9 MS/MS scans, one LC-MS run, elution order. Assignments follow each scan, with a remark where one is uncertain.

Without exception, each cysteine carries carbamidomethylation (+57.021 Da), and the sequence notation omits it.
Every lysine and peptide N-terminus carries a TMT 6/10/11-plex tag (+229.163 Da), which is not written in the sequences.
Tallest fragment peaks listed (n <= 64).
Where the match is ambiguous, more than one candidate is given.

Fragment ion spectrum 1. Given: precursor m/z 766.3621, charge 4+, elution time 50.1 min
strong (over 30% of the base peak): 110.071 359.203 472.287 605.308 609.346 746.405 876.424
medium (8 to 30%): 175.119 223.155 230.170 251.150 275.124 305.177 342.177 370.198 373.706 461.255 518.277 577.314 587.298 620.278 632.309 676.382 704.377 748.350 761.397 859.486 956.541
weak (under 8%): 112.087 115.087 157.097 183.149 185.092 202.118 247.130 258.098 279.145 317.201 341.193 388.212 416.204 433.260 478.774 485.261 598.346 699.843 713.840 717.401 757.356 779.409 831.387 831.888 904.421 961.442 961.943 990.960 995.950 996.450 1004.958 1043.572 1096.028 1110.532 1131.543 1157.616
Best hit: SGSGSVGN[Deamidated]GS[Phospho]SRYSPSQNSPIHHIPSR 90%
Fragment matches: 110.07 imm H | 112.09 imm R-17 | 157.10 int(VG) | 175.12 y(1) | 185.09 int(SP) | 223.16 int(IH-28) | 230.17 intact tag | 247.13 int(HH-28) | 251.15 int(IH) | 275.12 int(HH) | 305.18 y(5)(2+) | 317.20 b(1) | 341.19 y(3)-18 | 342.18 y(3)-17 | 359.20 y(3) | 373.71 y(6)(2+) | 388.21 int(IHH) | 433.26 a(3) | 461.26 b(3) | 472.29 y(4) | 478.77 y(8)(2+) | 485.26 int(PIHH) | 518.28 b(4) | 577.31 a(5) | 587.30 b(5)-18 | 598.35 int(PIHHI) | 605.31 b(5) | 609.35 y(5) | 676.38 a(6) | 704.38 b(6) | 746.41 y(6) | 748.35 b(14)-98(2+) | 761.40 b(7) | 859.49 y(7) | 876.42 b(8) | 904.42 b(17)-98(2+) | 956.54 y(8) | 961.44 b(18)-98(2+) | 961.94 b(18)-98(2+)+i | 1004.96 b(19)-98(2+) | 1043.57 y(9) | 1157.62 y(10)

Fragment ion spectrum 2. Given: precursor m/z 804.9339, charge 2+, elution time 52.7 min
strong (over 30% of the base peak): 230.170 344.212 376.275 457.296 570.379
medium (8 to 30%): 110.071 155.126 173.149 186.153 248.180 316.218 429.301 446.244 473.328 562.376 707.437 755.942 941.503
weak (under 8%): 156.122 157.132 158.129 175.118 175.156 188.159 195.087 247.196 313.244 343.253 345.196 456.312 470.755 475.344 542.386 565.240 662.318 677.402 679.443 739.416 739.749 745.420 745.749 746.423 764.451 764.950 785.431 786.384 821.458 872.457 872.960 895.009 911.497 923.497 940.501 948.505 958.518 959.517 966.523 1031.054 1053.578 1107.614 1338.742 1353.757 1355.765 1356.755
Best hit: NIIHGS[Phospho]DSVK as its M+1 isotope 99%
Fragment matches: 110.07 imm H | 195.09 int(HG) | 230.17 intact tag | 316.22 a(1) | 344.21 b(1) | 376.28 y(1) | 429.30 a(2) | 457.30 b(2) | 470.76 y(7)-98(2+) | 475.34 y(2) | 542.39 a(3) | 562.38 y(3) | 570.38 b(3) | 677.40 y(4) | 679.44 a(4) | 707.44 b(4) | 746.42 y(5)-98 | 940.50 y(7)-98 | 941.50 y(7)-98+i | 948.51 b(7)-98 | 1053.58 y(8)-98

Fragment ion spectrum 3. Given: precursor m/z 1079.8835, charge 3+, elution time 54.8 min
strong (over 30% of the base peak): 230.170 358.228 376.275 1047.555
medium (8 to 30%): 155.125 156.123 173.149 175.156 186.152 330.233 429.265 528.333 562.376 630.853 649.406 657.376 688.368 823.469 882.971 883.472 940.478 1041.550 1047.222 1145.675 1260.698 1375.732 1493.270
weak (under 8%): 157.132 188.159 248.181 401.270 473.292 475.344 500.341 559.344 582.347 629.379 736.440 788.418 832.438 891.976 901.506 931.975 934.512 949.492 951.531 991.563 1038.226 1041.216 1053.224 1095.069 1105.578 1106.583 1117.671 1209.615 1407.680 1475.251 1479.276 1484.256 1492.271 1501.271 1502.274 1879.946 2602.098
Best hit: QAVEMKN[Deamidated]DKS[Phospho]EEEQSSSSVK 90%
Fragment matches: 230.17 intact tag | 330.23 a(1) | 358.23 b(1) | 376.28 y(1) | 401.27 a(2) | 429.27 b(2) | 473.29 int(KN[Deamidated]) | 475.34 y(2) | 500.34 a(3) | 528.33 b(3) | 562.38 y(3) | 629.38 a(4) | 630.85 b(7)(2+) | 649.41 y(4) | 657.38 b(4) | 688.37 b(8)(2+) | 736.44 y(5) | 788.42 b(5) | 823.47 y(6) | 882.97 y(12)-98(2+) | 883.47 y(12)-98(2+)+i | 901.51 b(10)-98(2+) | 934.51 y(7)-17 | 940.48 y(13)-98(2+) | 951.53 y(7) | 1047.22 precursor-98(3+) | 1047.56 precursor-98(3+)+i | 1095.07 b(13)-98(2+) | 1145.68 b(6) | 1209.62 y(9) | 1260.70 b(7) | 1375.73 b(8) | 1407.68 y(11)-98 | 1879.95 y(13)-98

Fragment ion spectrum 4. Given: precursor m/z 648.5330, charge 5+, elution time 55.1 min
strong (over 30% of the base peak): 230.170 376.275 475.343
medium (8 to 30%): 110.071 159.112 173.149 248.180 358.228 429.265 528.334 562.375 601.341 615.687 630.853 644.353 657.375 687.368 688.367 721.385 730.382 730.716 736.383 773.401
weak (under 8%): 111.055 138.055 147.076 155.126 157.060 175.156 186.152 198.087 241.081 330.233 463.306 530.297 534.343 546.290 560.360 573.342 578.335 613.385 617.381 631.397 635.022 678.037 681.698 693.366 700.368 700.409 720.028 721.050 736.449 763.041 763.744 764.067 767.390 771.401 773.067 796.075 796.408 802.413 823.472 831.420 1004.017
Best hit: QAVEMKN[Deamidated]DKS[Phospho]EEEQSSSSVK as its M+1 isotope 85%
Fragment matches: 230.17 intact tag | 330.23 a(1) | 358.23 b(1) | 376.28 y(1) | 429.27 b(2) | 475.34 y(2) | 528.33 b(3) | 562.38 y(3) | 573.34 b(6)(2+) | 578.34 b(9)(3+) | 630.85 b(7)(2+) | 631.40 y(4)-18 | 657.38 b(4) | 688.37 b(8)(2+) | 720.03 b(12)(3+) | 763.04 b(13)(3+) | 823.47 y(6)

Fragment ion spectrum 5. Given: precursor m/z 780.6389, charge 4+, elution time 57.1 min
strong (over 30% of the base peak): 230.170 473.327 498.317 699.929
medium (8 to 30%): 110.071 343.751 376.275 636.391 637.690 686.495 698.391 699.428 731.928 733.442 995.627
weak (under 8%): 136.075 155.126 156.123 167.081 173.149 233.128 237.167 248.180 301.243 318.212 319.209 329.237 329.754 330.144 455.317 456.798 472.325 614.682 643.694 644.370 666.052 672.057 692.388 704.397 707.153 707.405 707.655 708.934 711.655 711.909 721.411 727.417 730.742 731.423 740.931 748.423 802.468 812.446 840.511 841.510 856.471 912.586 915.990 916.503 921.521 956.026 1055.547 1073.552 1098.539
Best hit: unknown

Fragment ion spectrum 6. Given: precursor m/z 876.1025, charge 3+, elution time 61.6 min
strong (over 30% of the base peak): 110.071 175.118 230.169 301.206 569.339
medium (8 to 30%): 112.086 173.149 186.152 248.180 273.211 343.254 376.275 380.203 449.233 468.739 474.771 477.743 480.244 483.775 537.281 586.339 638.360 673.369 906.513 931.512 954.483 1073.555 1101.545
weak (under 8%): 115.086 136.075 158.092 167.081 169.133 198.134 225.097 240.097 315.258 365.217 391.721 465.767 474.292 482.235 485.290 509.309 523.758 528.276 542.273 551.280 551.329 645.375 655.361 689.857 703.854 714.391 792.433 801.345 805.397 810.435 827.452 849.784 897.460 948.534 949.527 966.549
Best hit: APSTSHSGFPPVAN[Deamidated]GPRS[Phospho]PPSLR 90%
Fragment matches: 110.07 imm H | 112.09 imm R-17 | 158.09 y(1)-17 | 175.12 y(1) | 225.10 int(SH) | 230.17 intact tag | 273.21 a(1) | 301.21 b(1) | 365.22 int(PPVA) | 449.23 b(7)(2+) | 468.74 b(8)-18(2+) | 474.77 y(9)-98(2+) | 477.74 b(8)(2+) | 480.24 int(PPVAN[Deamidated]) | 485.29 b(3) | 523.76 y(9)(2+) | 542.27 b(9)-18(2+) | 551.28 b(9)(2+) | 551.33 y(5)-18 | 569.34 y(5) | 586.34 b(4) | 638.36 y(6)-98 | 645.38 a(5) | 655.36 b(5)-18 | 673.37 b(5) | 714.39 y(14)-98(2+) | 810.44 b(6) | 897.46 b(7) | 948.53 y(9)-98 | 954.48 b(8) | 1073.56 a(9) | 1101.55 b(9)

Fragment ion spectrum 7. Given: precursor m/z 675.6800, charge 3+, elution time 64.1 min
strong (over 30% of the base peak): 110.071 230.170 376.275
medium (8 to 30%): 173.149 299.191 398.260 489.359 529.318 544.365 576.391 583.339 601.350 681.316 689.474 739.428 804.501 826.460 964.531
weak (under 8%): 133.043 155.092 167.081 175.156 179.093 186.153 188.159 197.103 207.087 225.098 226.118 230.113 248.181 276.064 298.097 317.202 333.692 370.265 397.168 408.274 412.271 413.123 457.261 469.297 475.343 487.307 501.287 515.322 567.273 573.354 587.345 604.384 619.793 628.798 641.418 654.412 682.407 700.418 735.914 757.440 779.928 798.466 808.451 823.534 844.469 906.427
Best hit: S[Phospho]VANVGSHCDLSLK 99%
Fragment matches: 110.07 imm H | 133.04 imm C(cam) | 197.10 int(SH-28) | 207.09 int(SH-18) | 225.10 int(SH) | 230.17 intact tag | 276.06 int(CD) | 298.10 int(HC) | 376.28 y(1) | 397.17 b(1) | 398.26 b(2)-98 | 413.12 int(HCD) | 469.30 b(3)-98 | 489.36 y(2) | 567.27 b(3) | 576.39 y(3) | 583.34 b(4)-98 | 619.79 b(10)-98(2+) | 681.32 b(4) | 682.41 b(5)-98 | 689.47 y(4) | 739.43 b(6)-98 | 804.50 y(5) | 826.46 b(7)-98 | 906.43 b(7)-18 | 964.53 y(6)

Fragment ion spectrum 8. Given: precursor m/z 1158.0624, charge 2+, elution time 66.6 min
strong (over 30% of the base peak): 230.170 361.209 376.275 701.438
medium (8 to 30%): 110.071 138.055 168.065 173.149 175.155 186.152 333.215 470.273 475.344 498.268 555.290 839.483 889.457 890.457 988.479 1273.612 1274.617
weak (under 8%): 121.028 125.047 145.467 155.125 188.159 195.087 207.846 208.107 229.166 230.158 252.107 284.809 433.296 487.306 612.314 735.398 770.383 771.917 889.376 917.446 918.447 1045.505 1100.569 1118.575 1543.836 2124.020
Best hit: MHGGTGFAGIDSSS[Phospho]PEVK 70%; or MHGGTGFAGIDS[Phospho]SSPEVK 15%; or MHGGTGFAGIDSS[Phospho]SPEVK 10%
Fragment matches (top candidate): 110.07 imm H | 195.09 int(HG) | 230.17 intact tag | 252.11 int(HGG) | 333.22 a(1) | 361.21 b(1) | 376.28 y(1) | 470.27 a(2) | 475.34 y(2) | 498.27 b(2) | 555.29 b(3) | 612.31 b(4) | 701.44 y(4) | 770.38 b(6) | 889.46 a(7) | 890.46 a(7)+i | 917.45 b(7) | 988.48 b(8) | 1045.51 b(9) | 1273.61 b(11) | 1274.62 b(11)+i

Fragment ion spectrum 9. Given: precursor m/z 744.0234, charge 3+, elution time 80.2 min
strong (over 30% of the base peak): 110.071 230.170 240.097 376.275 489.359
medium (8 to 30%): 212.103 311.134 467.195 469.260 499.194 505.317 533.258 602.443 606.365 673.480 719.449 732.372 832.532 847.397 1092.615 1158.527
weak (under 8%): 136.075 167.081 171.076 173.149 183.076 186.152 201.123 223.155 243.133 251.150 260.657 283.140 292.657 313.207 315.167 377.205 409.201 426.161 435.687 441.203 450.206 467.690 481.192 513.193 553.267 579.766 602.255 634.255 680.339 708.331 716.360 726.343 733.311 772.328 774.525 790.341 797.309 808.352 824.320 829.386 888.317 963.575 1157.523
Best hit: M[Oxidation]SS[Phospho]PCHIEMILTEK 80%; or M[Oxidation]S[Phospho]SPCHIEMILTEK 15%
Fragment matches (top candidate): 110.07 imm H | 230.17 intact tag | 376.28 y(1) | 377.21 b(1) | 505.32 y(2) | 513.19 b(6)(2+) | 533.26 b(3)-98 | 606.37 y(3) | 634.26 b(8)(2+) | 719.45 y(4) | 790.34 b(5)-98 | 824.32 b(5)-64 | 832.53 y(5) | 888.32 b(5) | 963.58 y(6) | 1092.62 y(7)

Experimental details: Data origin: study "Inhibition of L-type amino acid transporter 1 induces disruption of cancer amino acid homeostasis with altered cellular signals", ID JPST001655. The sample comes from Homo sapiens. Tryptic phosphopeptides enriched by Fe(III)-IMAC, TMT 10-plex labeled, mixed, high pH C18 fractionated; nano LC-MS/MS on Q Exactive, MS2-based TMT quantitation. Sample details: material: biliary tract cancer cells; strain: KKU-100; time: 15 min; extract: Fe(III)-IMAC phosphopeptide enrichment. For digestion, trypsin was used. Spectra were acquired on Q Exactive.